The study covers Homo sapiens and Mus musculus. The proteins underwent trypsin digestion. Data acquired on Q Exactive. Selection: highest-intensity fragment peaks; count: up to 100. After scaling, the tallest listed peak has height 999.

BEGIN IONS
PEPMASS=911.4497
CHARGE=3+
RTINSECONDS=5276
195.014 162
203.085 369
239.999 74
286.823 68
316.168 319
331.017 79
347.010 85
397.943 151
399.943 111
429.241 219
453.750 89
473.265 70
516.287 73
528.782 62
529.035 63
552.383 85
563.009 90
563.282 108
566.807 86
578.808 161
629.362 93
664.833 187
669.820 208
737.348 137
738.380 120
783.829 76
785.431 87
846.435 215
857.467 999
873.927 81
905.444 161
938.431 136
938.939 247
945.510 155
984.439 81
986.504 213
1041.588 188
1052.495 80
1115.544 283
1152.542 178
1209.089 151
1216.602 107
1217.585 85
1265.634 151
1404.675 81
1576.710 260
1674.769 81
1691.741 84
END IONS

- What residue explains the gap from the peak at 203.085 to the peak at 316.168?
  Spacing 113.083 -> leucine or isoleucine (L/I), residue mass 113.084.

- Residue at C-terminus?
  Arginine, symbol R.

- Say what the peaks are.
  203.085 = b2+; 316.168 = b3+; 429.241 = y7++; 516.287 = y4+; 578.808 = b10++; 629.362 = y5+; 664.833 = b12++; 785.431 = b7+; 857.467 = y7+; 873.927 = b16++; 905.444 = prec-H2O+++; 938.431 = b17++; 938.939 = b17++ isotope; 986.504 = y8+; 1041.588 = b9+; 1052.495 = b19++; 1115.544 = y9+; 1152.542 = y20++; 1209.089 = y21++; 1216.602 = y10+; 1265.634 = y22++; 1404.675 = y12+; 1576.710 = y14+; 1691.741 = y15+

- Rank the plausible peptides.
  AMIIAERQKN(+0.98)GDTSTEEPMLNVQR [0.98]

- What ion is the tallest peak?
  Ion: y7+. m/z: 857.467. Corresponds to the last 7 residues (PMLNVQR), charge 1+.

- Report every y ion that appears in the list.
  y4, y5, y7, y8, y9, y10, y12, y14, y15, y20, y21 and y22.